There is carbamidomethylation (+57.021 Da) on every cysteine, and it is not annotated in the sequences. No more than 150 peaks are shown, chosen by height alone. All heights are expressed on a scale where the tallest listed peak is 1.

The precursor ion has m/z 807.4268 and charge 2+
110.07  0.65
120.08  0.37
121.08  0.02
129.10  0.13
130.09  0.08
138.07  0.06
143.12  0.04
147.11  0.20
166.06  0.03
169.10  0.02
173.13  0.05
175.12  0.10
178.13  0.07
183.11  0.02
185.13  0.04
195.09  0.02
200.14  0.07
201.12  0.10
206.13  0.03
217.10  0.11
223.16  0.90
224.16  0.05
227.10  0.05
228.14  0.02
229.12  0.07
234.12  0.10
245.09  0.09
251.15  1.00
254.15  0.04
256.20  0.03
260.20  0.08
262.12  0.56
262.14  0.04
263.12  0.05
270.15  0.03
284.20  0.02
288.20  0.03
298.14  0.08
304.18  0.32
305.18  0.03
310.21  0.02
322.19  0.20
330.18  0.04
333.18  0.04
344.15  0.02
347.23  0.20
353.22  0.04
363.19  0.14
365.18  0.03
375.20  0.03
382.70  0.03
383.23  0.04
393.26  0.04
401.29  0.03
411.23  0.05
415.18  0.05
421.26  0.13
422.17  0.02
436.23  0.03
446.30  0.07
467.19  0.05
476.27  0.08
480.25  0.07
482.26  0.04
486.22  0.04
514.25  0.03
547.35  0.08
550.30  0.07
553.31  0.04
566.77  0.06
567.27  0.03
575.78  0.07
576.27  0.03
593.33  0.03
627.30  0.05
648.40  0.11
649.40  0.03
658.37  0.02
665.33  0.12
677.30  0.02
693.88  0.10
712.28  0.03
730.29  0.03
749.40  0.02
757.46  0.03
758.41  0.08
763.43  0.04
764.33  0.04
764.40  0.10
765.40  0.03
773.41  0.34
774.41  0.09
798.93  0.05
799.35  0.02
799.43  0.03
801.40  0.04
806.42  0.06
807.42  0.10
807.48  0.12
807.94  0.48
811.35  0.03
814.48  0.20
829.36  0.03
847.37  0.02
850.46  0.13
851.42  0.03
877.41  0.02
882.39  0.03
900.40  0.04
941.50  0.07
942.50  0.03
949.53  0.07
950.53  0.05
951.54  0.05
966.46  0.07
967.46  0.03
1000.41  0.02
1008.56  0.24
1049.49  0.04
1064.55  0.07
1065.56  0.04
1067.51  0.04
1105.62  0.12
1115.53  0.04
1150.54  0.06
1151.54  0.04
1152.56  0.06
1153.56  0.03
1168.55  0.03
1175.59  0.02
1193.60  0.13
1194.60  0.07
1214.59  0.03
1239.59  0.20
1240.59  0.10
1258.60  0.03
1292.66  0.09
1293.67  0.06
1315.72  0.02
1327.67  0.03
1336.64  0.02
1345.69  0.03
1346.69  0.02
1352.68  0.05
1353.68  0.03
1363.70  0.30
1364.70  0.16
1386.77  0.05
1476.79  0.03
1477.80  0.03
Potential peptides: {"HLAVEDVSDTTVSLK": "99%"}
Modifications: none | Molecular formula: C69H116N18O26 | Calculated monoisotopic mass: 1612.8308 Da | Precursor mass error: +5.1 ppm | Intensity explained: 52% | From protein: Myosin-binding protein C, cardiac-type (MYBPC3, Q14896) | Protein positions: 875-889 | Measured neutral mass: 1612.839 Da | Order not shown by the fragments: none
Ion assignments: 110.07 -> imm H, 129.10 -> y1-H2O, 130.09 -> y1-NH3, 147.11 -> y1, 173.13 -> internal TV-CO, 183.11 -> internal TV-H2O, 185.13 -> internal LA, 201.12 -> internal TV, 223.16 -> a2, 224.16 -> a2 isotope, 229.12 -> internal VE, 251.15 -> b2, 260.20 -> y2, 284.20 -> internal LAV, 304.18 -> b3-H2O, 305.18 -> b3-H2O isotope, 322.19 -> b3, 344.15 -> internal VED, 347.23 -> y3, 382.70 -> b7 2+, 393.26 -> a4, 415.18 -> internal AVED, 421.26 -> b4, 446.30 -> y4, 547.35 -> y5, 550.30 -> b5, 575.78 -> b11-H2O 2+, 576.27 -> b11-H2O 2+ isotope, 648.40 -> y6, 649.40 -> y6 isotope, 665.33 -> b6, 763.43 -> y7, 764.40 -> b7, 765.40 -> b7 isotope, 807.42 -> parent 2+, 850.46 -> y8, 851.42 -> b8, 949.53 -> y9, 950.53 -> y9 isotope, 966.46 -> b9, 967.46 -> b9 isotope, 1049.49 -> b10-H2O, 1064.55 -> y10, 1065.56 -> y10 isotope, 1067.51 -> b10, 1150.54 -> b11-H2O, 1151.54 -> b11-H2O isotope, 1168.55 -> b11, 1175.59 -> y11-H2O, 1193.60 -> y11, 1194.60 -> y11 isotope, 1292.66 -> y12, 1293.67 -> y12 isotope, 1336.64 -> b13-H2O, 1345.69 -> y13-H2O, 1346.69 -> y13-H2O isotope, 1363.70 -> y13, 1364.70 -> y13 isotope, 1476.79 -> y14, 1477.80 -> y14 isotope

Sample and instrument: This one is from Homo sapiens. Recorded for this sample: clinical group: histologically normal; time: adult; material: heart; extract: basic reversed-phase peptide fractionation; method: basic reversed-phase fractionation, LTQ Orbitrap Velos; fraction: 18. Method used for fragmentation: HCD.